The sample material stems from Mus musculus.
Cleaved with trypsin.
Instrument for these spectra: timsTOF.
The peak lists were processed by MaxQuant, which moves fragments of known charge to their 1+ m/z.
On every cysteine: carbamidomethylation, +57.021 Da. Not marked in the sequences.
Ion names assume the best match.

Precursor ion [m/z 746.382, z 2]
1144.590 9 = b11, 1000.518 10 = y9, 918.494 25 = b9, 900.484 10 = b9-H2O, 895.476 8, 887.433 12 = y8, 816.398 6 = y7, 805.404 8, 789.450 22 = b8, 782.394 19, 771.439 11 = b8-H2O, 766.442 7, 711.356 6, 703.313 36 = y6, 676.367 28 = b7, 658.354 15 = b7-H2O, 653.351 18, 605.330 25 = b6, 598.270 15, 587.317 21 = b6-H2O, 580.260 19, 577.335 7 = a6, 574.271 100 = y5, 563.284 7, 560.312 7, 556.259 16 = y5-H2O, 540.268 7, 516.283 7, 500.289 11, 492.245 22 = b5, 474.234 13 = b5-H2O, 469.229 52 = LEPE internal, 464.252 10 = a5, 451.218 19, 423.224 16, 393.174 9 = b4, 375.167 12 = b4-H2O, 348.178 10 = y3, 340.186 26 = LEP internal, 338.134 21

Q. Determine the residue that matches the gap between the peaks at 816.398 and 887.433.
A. Gap: 71.035 | Match: alanine (A) | Residue mass: 71.037

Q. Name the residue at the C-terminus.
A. Residue: serine (S).

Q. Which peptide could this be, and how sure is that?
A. ASSFVLALEPELES [0.99]

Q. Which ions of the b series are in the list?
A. b4, b5, b6, b7, b8, b9 and b11.

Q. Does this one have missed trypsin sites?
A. No site was missed.